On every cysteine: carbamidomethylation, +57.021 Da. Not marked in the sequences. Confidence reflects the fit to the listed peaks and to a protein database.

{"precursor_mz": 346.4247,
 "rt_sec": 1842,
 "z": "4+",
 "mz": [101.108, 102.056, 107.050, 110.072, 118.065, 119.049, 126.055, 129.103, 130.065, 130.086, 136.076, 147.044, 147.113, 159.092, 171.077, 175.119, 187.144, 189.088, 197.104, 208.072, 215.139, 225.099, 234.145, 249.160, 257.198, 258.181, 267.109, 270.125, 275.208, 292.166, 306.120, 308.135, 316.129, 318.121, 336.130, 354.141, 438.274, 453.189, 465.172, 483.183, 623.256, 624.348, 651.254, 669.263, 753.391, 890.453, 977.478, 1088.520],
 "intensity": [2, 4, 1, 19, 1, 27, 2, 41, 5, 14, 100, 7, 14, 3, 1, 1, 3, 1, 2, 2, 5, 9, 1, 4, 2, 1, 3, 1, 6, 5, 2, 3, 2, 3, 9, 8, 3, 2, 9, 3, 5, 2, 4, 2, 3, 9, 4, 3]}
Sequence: YLESHEWYKK (secure)
PTMs: none
Share of listed intensity explained: 76%
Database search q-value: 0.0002
Source protein: Glycine cleavage system H protein (gcvH, S6A8S1)
Protein positions: 9-18
Observed mass: 1381.670 Da
Order taken from the database: Y1-E3
Fragment matches:
| m/z | ion |
|---|---|
| 136.076 | imm(Y) |
| 129.103 | y1-H2O |
| 110.072 | imm(H) |
| 147.113 | y1 |
| 130.086 | y1-NH3 |
| 890.453 | y6 |
| 336.130 | int(ESH-H2O) |
| 225.099 | int(SH) |
| 354.141 | int(ESH) |
| 275.208 | y2 |
| 292.166 | int(YK) |
| 102.056 | imm(E) |
| 977.478 | y7 |
| 249.160 | a2 |
| 483.183 | int(ESHE) |
| 753.391 | y5 |
| 1088.520 | y8-H2O |
| 159.092 | imm(W) |
| 267.109 | int(HE) |
| 438.274 | y3 |
| 257.198 | y2-H2O |
| 624.348 | y4 |
| 316.129 | int(EW) |
| 101.108 | imm(K) |
| 197.104 | int(SH-CO) |
| 453.189 | int(HEW) |
| 258.181 | y2-NH3 |

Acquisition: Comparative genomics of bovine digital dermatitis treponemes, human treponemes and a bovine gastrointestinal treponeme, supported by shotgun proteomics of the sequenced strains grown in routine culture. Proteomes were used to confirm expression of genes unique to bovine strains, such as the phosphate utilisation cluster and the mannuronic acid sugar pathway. The sample: organism: Treponema pedis; material: cell pellet. The proteins had been digested by trypsin. Data were collected on Q Exactive.